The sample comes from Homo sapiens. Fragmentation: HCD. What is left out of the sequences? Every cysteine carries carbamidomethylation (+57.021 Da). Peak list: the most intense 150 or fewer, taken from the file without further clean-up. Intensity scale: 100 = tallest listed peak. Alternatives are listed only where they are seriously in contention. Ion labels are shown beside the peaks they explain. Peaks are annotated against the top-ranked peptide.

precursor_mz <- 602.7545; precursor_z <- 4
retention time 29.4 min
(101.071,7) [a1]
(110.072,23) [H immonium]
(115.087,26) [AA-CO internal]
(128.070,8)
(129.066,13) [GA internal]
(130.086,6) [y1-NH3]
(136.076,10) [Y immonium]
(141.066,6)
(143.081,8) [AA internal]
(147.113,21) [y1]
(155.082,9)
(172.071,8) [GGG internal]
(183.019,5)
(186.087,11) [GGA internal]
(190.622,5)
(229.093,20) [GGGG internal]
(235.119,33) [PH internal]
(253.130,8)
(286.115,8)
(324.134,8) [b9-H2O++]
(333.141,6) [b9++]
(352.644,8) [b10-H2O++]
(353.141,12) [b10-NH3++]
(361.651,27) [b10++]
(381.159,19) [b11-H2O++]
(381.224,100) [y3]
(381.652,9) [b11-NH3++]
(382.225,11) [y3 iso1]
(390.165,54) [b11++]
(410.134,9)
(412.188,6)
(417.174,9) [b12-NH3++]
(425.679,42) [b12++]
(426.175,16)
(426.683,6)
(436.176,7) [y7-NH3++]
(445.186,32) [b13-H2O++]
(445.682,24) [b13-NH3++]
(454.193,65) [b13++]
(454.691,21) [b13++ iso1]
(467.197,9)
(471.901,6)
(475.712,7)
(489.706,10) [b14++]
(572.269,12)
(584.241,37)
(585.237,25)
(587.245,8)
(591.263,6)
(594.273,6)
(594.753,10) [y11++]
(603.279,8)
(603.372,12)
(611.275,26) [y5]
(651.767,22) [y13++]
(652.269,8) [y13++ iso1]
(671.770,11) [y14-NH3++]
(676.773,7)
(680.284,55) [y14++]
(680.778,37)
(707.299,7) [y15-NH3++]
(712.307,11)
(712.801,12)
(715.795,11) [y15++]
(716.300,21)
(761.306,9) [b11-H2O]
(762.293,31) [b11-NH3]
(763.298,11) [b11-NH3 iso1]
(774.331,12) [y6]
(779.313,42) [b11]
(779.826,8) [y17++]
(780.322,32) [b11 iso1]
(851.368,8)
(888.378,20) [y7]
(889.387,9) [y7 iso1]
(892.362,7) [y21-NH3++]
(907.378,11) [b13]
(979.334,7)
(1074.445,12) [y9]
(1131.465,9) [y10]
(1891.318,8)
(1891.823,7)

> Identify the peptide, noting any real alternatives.
* QHGGGGGGGGGAGAAGGGGGGENYDDPHK	99%